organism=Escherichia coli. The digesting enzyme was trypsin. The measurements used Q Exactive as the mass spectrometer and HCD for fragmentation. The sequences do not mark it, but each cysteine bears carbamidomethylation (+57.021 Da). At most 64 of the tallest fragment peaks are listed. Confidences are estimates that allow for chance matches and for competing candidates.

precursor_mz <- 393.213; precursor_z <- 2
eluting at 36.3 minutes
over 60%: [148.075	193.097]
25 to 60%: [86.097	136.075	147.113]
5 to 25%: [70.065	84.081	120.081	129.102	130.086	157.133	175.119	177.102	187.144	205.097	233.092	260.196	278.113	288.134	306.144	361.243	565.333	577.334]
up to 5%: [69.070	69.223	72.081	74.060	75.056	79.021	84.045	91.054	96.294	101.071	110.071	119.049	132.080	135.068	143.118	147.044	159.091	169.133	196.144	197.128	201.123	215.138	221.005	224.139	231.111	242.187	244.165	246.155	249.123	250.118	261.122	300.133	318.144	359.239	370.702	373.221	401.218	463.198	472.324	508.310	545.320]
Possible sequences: {"FGYGTIK": 0.98}
Calculated mass: 784.4119 Da; Intensity explained: 41%; Cleavages seen: 4 of 6; Protein match: Uncharacterized protein (Z3947, A0A9Q6ZAT5); Residues: 183-189; Protein's organism: Escherichia coli
Labelled peaks: 136.08 Y immonium; 86.10 L/I immonium; 147.11 y(1); 84.08 K-NH3 immonium; 130.09 y(1)-NH3; 129.10 y(1)-H2O; 205.10 b(2); 120.08 F immonium; 260.20 y(2); 278.11 GYG internal; 177.10 a(2); 361.24 y(3); 74.06 T immonium; 201.12 y(4)-NH3++; 242.19 y(2)-H2O